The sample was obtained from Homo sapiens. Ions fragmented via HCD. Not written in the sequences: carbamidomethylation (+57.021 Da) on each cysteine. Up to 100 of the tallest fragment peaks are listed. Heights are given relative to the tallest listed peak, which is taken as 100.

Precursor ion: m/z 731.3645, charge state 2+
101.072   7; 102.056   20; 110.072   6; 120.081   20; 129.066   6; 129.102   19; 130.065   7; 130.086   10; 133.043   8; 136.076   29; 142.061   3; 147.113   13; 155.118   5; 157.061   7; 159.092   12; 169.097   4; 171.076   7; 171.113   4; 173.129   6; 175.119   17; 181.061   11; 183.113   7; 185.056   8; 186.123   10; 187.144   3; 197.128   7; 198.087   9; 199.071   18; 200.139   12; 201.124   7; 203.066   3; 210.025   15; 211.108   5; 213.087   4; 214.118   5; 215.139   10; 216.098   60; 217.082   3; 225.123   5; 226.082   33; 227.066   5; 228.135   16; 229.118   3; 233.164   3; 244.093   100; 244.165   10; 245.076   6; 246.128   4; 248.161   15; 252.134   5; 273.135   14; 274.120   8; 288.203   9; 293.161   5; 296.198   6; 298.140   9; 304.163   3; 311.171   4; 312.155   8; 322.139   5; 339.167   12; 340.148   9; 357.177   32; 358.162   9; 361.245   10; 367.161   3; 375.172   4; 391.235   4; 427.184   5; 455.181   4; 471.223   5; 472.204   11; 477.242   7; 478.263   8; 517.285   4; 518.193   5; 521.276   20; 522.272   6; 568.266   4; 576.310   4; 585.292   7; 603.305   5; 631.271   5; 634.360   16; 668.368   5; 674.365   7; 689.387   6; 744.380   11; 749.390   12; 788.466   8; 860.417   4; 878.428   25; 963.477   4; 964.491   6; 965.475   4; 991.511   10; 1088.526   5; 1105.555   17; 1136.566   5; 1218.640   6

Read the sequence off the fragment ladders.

Precursor: m/z 731.3645; charge: 2+; neutral mass: 1460.714 Da.

With water plus a proton (19.018) as the starting point, the y ladder from the C-terminus reads:
y1 147.113: +128.095 = K
y2 248.161: +101.048 = T
y3 361.245: +113.084 = L/I
y4 521.276: +160.031 = C(+57.02)
y5 634.360: +113.084 = L/I
y6 749.390: +115.030 = D
y7 878.428: +129.038 = E
y8 991.511: +113.083 = L/I
y9 1105.555: +114.044 = N
y10 1218.640: +113.085 = L/I
Final y -> MH+: 243.08 = a gap that fits D + Q, or E + N, or G + W (order open)

b ions: N-terminus first, starting mass one proton (1.007):
b2 244.093: +243.086 = a gap that fits D + Q, or E + N, or G + W (order open)
b3 357.177: +113.084 = L/I
b4 471.223: +114.046 = N

Reading, N- to C-terminus: [gap 243.086]LNLEDLCLTK (unresolved stretches are given as masses). L is written for L/I.

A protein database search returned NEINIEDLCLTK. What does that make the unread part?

NE accounts for the 243.086 gap (calc. 243.086).
Whole peptide: calculated 1460.718 Da, measured 1460.714.

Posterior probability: 0.99
Annotation: 102.056 imm(E), 129.102 y1-H2O, 130.086 y1-NH3, 133.043 imm(C(cam)), 147.113 y1, 187.144 internal LT-CO, 197.128 internal LT-H2O, 200.139 internal IN-CO, 201.124 internal DL-CO, 215.139 internal LT, 216.098 a2, 217.082 internal ED-CO, 226.082 b2-H2O, 227.066 b2-NH3, 228.135 internal IN, 229.118 internal DL, 244.093 b2, 245.076 internal ED, 246.128 internal LC-CO, 248.161 y2, 274.120 internal LC, 339.167 b3-H2O, 340.148 b3-NH3, 357.177 b3, 358.162 internal IED, 361.245 y3, 375.172 internal CLT, 471.223 b4, 472.204 internal NIED, 518.193 internal EDLC, 521.276 y4, 634.360 y5, 749.390 y6, 860.417 y7-H2O, 878.428 y7, 991.511 y8, 1088.526 y9-NH3, 1105.555 y9, 1218.640 y10